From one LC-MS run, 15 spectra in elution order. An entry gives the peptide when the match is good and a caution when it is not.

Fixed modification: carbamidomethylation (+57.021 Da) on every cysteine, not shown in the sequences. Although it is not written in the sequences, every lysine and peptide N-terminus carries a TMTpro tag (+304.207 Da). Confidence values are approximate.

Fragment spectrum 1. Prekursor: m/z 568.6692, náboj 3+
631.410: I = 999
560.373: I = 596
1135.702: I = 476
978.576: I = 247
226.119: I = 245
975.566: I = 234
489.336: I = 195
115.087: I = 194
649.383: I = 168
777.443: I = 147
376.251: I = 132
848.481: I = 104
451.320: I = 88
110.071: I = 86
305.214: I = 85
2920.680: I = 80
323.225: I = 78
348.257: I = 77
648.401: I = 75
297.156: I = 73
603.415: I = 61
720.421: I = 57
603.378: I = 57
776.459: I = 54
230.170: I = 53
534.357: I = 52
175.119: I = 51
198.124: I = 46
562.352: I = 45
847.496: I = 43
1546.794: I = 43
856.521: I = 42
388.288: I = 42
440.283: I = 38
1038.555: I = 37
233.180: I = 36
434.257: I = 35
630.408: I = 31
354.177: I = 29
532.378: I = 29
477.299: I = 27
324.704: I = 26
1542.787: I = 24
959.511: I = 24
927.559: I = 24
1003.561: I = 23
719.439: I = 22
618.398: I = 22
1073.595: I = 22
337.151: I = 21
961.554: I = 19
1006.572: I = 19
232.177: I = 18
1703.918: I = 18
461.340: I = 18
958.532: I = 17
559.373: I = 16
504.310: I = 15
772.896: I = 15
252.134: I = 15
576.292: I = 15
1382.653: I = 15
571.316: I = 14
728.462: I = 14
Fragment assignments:
  451.32 y1
  649.38 y3
  720.42 y4
  777.44 y5
  848.48 y6
  1073.60 y8
  376.25 b1
  489.34 b2
  560.37 b3
  631.41 b4
  728.46 b5
  856.52 b6
  927.56 b7
  534.36 y2-H2O
  958.53 y7-H2O
  959.51 y7-NH3
  348.26 a1
  461.34 a2
  532.38 a3
  603.42 a4
  198.12 internal PQ-CO
  226.12 internal PQ
  297.16 internal APQ
  354.18 internal PQAG
  305.21 tag ion
Potential peptides:
#1 ALAAPQAGAN(-17.03)TK, 70%
#2 something else, 30%

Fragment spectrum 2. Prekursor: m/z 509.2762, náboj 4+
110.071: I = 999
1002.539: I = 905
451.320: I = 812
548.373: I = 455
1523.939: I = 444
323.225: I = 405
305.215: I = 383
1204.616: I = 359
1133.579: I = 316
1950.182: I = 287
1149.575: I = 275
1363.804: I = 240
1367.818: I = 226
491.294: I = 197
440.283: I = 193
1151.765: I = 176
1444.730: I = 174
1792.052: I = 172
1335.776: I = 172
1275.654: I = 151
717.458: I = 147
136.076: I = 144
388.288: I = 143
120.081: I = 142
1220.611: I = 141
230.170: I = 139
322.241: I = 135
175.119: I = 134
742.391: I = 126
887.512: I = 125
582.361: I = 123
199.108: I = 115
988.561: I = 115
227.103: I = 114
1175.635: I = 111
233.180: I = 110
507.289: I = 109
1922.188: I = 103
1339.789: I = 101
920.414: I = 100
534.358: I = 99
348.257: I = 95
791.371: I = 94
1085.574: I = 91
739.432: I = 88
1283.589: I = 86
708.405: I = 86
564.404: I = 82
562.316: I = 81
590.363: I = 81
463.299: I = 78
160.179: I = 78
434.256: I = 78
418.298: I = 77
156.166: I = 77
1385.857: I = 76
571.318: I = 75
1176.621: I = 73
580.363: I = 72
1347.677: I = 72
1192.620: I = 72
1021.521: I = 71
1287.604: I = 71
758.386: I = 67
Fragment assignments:
  451.32 y1
  548.37 y2
  708.41 y3
  1347.68 y8
  1444.73 y9
  491.29 b1
  590.36 b2
  463.30 a1
  110.07 immonium H
  305.22 tag ion
Potential peptides:
#1 WVPEITHHCPK + a sodium ion in place of a proton (+21.982 Da) (site open), 90%
Organism: Rattus norvegicus

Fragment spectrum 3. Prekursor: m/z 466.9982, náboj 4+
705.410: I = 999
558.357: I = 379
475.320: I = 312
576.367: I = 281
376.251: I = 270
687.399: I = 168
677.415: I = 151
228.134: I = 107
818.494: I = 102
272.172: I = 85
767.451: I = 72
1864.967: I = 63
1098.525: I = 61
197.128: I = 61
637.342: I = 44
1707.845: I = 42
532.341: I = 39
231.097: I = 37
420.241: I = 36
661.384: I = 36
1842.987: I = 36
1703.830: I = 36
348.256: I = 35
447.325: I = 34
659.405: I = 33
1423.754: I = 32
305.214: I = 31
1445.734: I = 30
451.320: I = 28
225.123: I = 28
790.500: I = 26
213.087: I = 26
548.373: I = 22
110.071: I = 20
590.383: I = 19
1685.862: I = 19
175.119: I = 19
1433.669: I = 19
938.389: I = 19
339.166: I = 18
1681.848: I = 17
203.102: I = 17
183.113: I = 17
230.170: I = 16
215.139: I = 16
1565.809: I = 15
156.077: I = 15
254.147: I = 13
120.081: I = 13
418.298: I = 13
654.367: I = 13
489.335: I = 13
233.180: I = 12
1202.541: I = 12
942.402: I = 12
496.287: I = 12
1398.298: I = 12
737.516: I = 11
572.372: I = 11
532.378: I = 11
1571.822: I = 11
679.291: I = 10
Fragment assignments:
  175.12 y1
  272.17 y2
  654.37 y5
  767.45 y6
  1445.73 y12
  420.24 b1
  1098.53 b7
  637.34 y5-NH3
  1202.54 y10-NH3
  1864.97 prec
  305.21 tag ion
Potential peptides:
#1 DLLGEEDIPREPR + a sodium ion in place of a proton (+21.982 Da) (site open), 40%
#2 something else, 60%

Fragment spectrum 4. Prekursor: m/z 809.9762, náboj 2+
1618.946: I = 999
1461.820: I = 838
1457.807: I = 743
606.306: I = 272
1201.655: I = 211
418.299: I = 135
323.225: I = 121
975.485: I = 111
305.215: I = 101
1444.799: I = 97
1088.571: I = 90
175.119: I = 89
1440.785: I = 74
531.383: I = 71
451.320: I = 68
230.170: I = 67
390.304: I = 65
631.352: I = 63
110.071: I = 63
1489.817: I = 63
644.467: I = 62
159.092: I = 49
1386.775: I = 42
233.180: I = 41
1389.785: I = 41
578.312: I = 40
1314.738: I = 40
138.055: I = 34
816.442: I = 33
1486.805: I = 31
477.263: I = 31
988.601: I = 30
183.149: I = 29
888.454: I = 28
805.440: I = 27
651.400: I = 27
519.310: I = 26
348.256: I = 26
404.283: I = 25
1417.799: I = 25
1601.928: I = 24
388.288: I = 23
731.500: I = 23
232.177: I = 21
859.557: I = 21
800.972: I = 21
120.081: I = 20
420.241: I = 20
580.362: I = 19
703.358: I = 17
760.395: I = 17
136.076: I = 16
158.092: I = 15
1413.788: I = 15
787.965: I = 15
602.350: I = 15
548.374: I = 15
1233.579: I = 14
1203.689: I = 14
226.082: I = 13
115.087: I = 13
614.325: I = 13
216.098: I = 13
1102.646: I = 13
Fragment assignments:
  175.12 y1
  631.35 y5
  760.40 y6
  888.45 y7
  975.49 y8
  1088.57 y9
  1201.66 y10
  418.30 b1
  531.38 b2
  644.47 b3
  731.50 b4
  859.56 b5
  988.60 b6
  1102.65 b7
  1203.69 b8
  158.09 y1-NH3
  614.33 y5-NH3
  390.30 a1
  800.97 prec-H2O++
  1618.95 prec
  305.22 tag ion
Potential peptides:
#1 ILLSQENTQIR, 99%
Chemical formula: C64[13C]7H124N18[15N]2O22
Mass error: +0.2 ppm
Matched intensity: 40%
Bond coverage: 9 of 10
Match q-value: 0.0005
Stretches of unproven order: Q9-I10

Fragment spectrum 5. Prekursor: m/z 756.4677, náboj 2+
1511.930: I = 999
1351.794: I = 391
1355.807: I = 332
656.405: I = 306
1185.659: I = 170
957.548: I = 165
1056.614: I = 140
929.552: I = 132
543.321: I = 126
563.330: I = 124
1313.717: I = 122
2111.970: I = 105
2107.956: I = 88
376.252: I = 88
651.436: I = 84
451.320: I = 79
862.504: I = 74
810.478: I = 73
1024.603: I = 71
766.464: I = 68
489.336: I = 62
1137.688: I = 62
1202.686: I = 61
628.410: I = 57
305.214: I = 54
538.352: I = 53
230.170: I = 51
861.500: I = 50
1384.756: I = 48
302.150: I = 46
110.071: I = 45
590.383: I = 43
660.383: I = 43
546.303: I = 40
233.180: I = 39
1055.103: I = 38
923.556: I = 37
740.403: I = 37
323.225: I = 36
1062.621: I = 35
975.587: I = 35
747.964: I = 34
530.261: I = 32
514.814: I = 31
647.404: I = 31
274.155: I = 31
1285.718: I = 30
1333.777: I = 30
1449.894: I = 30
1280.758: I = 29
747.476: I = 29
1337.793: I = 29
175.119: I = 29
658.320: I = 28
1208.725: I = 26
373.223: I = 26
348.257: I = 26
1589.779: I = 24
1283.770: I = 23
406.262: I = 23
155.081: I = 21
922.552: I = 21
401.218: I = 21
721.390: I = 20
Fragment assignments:
  451.32 y1
  538.35 y2
  651.44 y3
  766.46 y4
  922.55 y6
  376.25 b1
  489.34 b2
  590.38 b3
  647.40 b4
  861.50 b6
  348.26 a1
  1511.93 prec
  305.21 tag ion
Potential peptides:
#1 ALTGVDLSK, 90%
Chemical formula: C55[13C]14H120N12[15N]4O20
Mass error: -0.5 ppm
Matched intensity: 31%
Bond coverage: 8 of 8
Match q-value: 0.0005
Organism: Rattus norvegicus
Stretches of unproven order: none

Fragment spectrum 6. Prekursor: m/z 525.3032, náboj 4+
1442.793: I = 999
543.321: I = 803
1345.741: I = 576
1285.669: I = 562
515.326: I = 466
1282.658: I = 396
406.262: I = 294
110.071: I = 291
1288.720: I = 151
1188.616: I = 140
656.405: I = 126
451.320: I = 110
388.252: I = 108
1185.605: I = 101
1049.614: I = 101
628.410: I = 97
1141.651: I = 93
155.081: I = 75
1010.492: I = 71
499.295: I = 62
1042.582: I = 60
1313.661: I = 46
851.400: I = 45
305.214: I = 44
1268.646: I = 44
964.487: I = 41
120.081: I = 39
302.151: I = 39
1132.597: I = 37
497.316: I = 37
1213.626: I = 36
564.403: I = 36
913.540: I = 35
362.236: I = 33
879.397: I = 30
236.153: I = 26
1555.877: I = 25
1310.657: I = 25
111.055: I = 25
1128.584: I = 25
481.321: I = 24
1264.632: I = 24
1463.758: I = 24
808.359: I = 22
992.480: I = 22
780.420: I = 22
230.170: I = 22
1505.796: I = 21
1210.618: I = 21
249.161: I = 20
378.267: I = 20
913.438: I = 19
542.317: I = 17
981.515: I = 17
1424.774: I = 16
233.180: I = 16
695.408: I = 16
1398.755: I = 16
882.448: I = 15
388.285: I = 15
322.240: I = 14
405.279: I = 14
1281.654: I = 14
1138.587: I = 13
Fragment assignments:
  451.32 y1
  564.40 y2
  1042.58 y7
  1141.65 y8
  1288.72 y9
  1345.74 y10
  1442.79 y11
  1555.88 y12
  406.26 b1
  543.32 b2
  656.41 b3
  1463.76 b11
  1424.77 y11-H2O
  378.27 a1
  515.33 a2
  628.41 a3
  155.08 internal PG
  302.15 internal PGF
  110.07 immonium H
  120.08 immonium F
  305.21 tag ion
Potential peptides:
#1 THLPGFVEQAGALK + a sodium ion in place of a proton (+21.982 Da) (site open), 90%
Organism: Rattus norvegicus

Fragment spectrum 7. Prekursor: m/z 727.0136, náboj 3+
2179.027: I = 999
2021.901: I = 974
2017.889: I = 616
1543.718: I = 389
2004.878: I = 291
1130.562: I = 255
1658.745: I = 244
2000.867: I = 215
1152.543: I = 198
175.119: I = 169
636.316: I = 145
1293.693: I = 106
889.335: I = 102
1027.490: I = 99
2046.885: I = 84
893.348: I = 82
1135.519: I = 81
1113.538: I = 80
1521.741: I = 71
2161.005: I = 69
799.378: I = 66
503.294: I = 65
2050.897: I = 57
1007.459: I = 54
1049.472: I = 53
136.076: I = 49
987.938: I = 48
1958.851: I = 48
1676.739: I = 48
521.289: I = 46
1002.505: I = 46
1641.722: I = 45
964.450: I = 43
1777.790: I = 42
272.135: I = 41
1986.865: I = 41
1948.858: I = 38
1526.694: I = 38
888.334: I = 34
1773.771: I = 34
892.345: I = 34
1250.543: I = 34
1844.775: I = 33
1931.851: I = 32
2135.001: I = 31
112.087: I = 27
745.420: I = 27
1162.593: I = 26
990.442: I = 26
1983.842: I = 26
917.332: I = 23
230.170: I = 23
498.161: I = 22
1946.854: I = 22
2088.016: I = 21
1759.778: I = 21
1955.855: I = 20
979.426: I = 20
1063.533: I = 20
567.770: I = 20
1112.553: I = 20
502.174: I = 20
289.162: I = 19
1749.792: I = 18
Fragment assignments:
  175.12 y1
  289.16 y2
  503.29 y4
  745.42 y6
  1002.51 y8
  1130.56 y9
  1543.72 y12
  1658.75 y13
  1773.77 y14
  521.29 b2
  636.32 b3
  799.38 b4
  1049.47 b6
  1676.74 b11
  1777.79 b12
  272.14 y2-NH3
  1112.55 y9-H2O
  1113.54 y9-NH3
  1250.54 y10-NH3
  1526.69 y12-NH3
  1641.72 y13-NH3
  1759.78 b12-H2O
  1749.79 a12
  2179.03 prec
  112.09 immonium R-NH3
  136.08 immonium Y
Potential peptides:
#1 TDDYLDQPCLETINR and a sodium ion in place of a proton (+21.982 Da), position not fixed by the fragments, 90%
Organism: Rattus norvegicus

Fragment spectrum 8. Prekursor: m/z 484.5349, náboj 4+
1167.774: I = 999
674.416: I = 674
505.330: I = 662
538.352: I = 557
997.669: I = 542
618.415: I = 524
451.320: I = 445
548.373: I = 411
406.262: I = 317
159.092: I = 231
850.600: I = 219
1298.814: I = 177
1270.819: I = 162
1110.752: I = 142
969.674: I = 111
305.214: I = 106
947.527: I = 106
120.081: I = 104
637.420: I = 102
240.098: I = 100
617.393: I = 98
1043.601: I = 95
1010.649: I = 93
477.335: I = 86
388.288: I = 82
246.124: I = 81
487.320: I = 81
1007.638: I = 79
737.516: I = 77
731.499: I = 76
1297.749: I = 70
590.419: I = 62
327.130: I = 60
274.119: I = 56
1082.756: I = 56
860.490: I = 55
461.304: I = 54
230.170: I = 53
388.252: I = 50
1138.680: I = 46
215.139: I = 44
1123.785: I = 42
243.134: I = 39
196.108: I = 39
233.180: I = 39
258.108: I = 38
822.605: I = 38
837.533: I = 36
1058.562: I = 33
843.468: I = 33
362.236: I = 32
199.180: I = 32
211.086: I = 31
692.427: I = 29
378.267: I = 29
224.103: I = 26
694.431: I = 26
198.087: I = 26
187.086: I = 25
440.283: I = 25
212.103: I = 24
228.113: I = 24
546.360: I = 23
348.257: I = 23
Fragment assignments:
  451.32 y1
  548.37 y2
  617.39 y3
  674.42 y4
  860.49 y5
  947.53 y6
  406.26 b1
  505.33 b2
  618.42 b3
  731.50 b4
  843.47 y5-NH3
  1058.56 y7-NH3
  487.32 b2-H2O
  378.27 a1
  477.34 a2
  590.42 a3
  215.14 internal IE-CO
  224.10 internal GS(-18.01)P
  240.10 internal EQ-H2O
  243.13 internal IE
  246.12 internal SW-CO
  258.11 internal EQ
  274.12 internal SW
  159.09 immonium W
  305.21 tag ion
Potential peptides:
#1 TVIIEQSWGS(-18.01)PK, 90%
Chemical formula: C77[13C]14H145N17[15N]4O24
Mass error: -0.9 ppm
Matched intensity: 50%
Bond coverage: 10 of 11
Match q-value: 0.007
Stretches of unproven order: E5-Q6

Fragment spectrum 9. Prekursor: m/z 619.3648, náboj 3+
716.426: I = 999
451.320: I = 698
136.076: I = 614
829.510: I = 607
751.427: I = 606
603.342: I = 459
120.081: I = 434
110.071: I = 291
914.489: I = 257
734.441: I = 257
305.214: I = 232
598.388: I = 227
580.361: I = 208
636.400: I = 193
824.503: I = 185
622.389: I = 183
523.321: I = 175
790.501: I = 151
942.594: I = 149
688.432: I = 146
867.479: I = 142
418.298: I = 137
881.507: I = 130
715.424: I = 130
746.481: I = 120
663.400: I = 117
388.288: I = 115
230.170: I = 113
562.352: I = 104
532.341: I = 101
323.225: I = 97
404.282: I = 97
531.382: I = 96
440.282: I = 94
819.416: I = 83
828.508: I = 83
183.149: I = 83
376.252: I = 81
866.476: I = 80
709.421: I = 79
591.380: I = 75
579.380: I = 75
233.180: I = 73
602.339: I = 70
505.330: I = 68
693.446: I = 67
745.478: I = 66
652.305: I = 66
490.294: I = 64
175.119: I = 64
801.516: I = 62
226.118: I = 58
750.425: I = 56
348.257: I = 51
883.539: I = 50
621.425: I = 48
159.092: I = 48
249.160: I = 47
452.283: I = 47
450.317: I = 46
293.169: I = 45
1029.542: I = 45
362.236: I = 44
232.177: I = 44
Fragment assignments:
  451.32 y1
  579.38 y2
  636.40 y3
  751.43 y4
  914.49 y5
  362.24 b1
  603.34 b4
  716.43 b5
  829.51 b6
  942.59 b7
  562.35 y2-NH3
  688.43 a5
  801.52 a6
  136.08 immonium Y
  305.21 tag ion
Potential peptides:
#1 GPSGLLLYN(+0.98)GQK, 99%
Chemical formula: C72[13C]14H140N16[15N]4O24
Mass error: +1.4 ppm
Matched intensity: 50%
Bond coverage: 9 of 11
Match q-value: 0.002
Organism: Rattus norvegicus
Stretches of unproven order: P2-G4

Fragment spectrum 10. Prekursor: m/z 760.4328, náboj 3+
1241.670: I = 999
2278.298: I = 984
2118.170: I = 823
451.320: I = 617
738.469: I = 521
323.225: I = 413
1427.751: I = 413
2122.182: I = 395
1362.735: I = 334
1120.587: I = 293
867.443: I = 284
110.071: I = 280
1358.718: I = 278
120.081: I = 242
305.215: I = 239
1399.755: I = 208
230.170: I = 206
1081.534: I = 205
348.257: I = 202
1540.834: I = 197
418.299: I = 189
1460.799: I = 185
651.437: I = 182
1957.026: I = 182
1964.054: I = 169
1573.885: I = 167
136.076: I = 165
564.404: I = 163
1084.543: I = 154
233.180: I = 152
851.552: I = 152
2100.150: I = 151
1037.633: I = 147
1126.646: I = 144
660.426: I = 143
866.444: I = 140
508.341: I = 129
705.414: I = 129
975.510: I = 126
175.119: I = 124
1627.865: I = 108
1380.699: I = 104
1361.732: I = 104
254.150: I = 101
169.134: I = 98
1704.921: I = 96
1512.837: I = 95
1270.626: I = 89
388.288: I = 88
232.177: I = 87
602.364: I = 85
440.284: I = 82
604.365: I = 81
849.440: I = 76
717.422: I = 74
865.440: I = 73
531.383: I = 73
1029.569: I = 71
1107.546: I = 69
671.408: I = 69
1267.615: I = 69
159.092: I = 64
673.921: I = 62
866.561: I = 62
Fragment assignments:
  451.32 y1
  564.40 y2
  651.44 y3
  738.47 y4
  851.55 y5
  1037.63 y6
  866.56 b2
  1126.65 b4
  1241.67 b5
  1427.75 b6
  1540.83 b7
  1627.87 b8
  849.44 b9-NH3++
  1399.76 a6
  1512.84 a7
  2278.30 prec
  159.09 immonium W
  305.22 tag ion
Potential peptides:
#1 KEMEDWISSLK at M+1, 90%
Chemical formula: C84[13C]21H171N17[15N]6O29S
Matched intensity: 41%
Bond coverage: 8 of 10
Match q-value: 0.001
Organism: Rattus norvegicus
Stretches of unproven order: K1-E2, M3-E4

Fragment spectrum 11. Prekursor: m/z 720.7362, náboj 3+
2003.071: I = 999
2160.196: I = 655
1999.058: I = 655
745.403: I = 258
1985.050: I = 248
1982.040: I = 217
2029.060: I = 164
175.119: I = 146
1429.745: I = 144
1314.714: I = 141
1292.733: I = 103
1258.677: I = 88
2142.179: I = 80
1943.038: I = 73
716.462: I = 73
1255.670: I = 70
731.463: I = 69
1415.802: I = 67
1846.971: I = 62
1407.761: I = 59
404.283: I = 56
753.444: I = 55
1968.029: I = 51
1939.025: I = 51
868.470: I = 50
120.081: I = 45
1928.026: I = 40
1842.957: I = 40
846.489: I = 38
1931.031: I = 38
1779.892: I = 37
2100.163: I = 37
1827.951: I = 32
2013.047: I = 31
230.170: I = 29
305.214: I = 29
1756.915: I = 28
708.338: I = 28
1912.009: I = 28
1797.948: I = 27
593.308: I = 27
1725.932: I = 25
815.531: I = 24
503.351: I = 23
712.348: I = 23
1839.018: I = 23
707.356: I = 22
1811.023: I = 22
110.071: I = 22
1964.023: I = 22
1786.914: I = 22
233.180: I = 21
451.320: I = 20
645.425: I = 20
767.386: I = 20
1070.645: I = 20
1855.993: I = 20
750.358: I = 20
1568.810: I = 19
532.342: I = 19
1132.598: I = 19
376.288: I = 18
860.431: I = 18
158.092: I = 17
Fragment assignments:
  175.12 y1
  745.40 y5
  860.43 y6
  1292.73 y7
  1429.75 y8
  1756.92 y11
  404.28 b1
  503.35 b2
  731.46 b4
  868.47 b5
  1415.80 b7
  1725.93 b9
  1839.02 b10
  158.09 y1-NH3
  376.29 a1
  1811.02 a10
  2160.20 prec
  120.08 immonium F
  305.21 tag ion
Potential peptides:
#1 VVLDDKDYFLFR plus a sodium ion in place of a proton (+21.982 Da), site not determined, 90%

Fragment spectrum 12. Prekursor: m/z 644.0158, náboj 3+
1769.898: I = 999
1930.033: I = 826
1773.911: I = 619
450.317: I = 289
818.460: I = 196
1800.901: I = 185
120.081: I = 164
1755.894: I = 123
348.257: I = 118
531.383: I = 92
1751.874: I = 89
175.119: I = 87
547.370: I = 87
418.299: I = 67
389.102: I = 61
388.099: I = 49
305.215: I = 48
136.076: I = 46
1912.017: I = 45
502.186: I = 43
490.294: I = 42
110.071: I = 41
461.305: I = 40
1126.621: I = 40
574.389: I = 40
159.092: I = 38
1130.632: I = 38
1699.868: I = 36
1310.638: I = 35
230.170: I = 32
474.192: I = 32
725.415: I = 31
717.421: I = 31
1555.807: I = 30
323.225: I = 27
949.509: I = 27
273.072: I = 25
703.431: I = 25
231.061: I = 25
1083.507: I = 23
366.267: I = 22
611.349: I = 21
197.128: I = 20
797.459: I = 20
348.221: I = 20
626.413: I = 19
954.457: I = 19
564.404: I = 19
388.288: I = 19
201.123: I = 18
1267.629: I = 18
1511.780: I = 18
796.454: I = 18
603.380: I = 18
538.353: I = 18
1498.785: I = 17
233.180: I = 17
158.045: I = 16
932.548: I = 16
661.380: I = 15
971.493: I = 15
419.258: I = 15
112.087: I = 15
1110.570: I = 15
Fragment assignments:
  175.12 y1
  949.51 y8
  1511.78 y13
  419.26 b1
  490.29 b2
  603.38 b3
  717.42 b4
  1110.57 b7
  1498.79 b10
  1555.81 b11
  1083.51 y9-NH3
  1310.64 y11-NH3
  1930.03 prec
  112.09 immonium R-NH3
  120.08 immonium F
  305.22 tag ion
Potential peptides:
#1 NAINIEELFQGISR + a sodium ion in place of a proton (+21.982 Da) (site open), 40%
#2 something else, 60%

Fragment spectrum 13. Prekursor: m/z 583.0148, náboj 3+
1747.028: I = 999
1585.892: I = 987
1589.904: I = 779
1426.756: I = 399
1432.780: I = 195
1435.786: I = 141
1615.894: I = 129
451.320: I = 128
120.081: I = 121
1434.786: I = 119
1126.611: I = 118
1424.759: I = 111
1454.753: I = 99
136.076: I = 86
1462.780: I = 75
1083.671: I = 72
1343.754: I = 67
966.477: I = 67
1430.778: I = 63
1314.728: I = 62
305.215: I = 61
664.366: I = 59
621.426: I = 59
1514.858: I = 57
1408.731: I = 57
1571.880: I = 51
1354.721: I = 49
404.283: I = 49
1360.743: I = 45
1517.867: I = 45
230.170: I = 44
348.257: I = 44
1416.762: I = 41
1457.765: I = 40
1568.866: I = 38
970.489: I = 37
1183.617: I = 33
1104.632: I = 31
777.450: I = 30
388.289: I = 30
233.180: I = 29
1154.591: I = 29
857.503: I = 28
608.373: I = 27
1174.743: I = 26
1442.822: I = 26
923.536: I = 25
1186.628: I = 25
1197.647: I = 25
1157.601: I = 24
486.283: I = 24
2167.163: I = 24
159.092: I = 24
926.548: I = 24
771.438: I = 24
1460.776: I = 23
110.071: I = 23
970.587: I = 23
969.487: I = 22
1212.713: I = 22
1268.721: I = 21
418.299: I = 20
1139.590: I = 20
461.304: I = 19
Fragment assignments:
  451.32 y1
  621.43 y3
  857.50 y5
  970.59 y6
  1083.67 y7
  1212.71 y8
  1343.75 y9
  404.28 b1
  664.37 b3
  777.45 b4
  1126.61 b7
  1197.65 b8
  1747.03 prec
  305.22 tag ion
Potential peptides:
#1 VMEIIVDAVK + a sodium ion in place of a proton (+21.982 Da) (site open), 40%
#2 something else, 60%

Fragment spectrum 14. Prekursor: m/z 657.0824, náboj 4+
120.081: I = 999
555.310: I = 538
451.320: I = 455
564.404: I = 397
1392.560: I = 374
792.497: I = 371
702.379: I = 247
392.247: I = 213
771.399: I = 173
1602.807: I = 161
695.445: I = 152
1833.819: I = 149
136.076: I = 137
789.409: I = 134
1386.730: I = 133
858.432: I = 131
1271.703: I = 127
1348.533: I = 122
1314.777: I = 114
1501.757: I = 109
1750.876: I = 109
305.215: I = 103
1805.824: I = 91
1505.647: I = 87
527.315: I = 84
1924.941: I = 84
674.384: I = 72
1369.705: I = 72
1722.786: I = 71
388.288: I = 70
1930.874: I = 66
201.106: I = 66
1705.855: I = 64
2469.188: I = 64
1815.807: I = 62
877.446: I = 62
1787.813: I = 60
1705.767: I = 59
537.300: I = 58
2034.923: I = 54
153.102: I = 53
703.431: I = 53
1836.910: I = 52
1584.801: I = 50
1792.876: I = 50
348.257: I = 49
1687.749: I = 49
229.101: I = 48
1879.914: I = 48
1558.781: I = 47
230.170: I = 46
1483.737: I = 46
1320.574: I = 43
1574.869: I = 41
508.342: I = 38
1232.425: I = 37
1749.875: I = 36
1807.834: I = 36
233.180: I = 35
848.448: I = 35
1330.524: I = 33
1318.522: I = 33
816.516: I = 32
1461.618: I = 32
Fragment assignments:
  451.32 y1
  564.40 y2
  695.45 y3
  792.50 y4
  1386.73 y9
  1501.76 y10
  1602.81 y11
  1749.88 y12
  1836.91 y13
  392.25 b1
  555.31 b2
  702.38 b3
  789.41 b4
  1392.56 b9
  1505.65 b10
  1705.77 b12
  1833.82 b13
  1930.87 b14
  1369.71 y9-NH3
  1483.74 y10-H2O
  1584.80 y11-H2O
  537.30 b2-H2O
  771.40 b4-H2O
  858.43 b5-H2O
  1687.75 b12-H2O
  1815.81 b13-H2O
  527.32 a2
  674.38 a3
  1805.82 a13
  201.11 internal PM-CO
  229.10 internal PM
  120.08 immonium F
  136.08 immonium Y
  305.22 tag ion
Potential peptides:
#1 SYFSSFTDDIISQPMLK + a calcium ion in place of two protons (+37.947 Da) (site open), 90%
Organism: Rattus norvegicus

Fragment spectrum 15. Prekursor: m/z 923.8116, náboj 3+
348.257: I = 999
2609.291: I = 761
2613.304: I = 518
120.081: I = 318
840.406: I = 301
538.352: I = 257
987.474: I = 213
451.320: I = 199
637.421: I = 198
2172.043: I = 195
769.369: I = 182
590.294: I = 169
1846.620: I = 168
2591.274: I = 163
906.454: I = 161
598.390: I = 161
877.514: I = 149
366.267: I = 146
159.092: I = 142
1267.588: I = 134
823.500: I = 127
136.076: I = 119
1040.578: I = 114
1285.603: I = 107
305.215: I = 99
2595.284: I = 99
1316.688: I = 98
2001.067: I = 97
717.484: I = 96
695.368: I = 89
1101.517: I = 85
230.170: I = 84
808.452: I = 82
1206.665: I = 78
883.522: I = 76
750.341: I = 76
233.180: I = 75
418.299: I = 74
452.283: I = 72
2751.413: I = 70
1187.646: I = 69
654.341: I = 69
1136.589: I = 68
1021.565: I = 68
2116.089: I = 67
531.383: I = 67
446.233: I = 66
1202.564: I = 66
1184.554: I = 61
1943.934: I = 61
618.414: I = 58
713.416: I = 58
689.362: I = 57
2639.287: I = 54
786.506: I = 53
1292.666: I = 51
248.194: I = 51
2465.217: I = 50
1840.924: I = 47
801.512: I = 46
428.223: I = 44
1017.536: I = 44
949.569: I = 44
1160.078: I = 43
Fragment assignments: none made
Potential peptides: unassigned

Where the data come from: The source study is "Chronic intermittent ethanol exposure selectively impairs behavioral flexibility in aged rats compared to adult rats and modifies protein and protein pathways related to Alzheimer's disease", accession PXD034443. Species of origin: Rattus norvegicus. The sample: material: hippocampus; time: aged (70 weeks old at start); tmt mix: ethanol gavage and water gavage rats; fraction: 10. Proteolysis was carried out with trypsin. For these measurements the instrument was Q Exactive HF.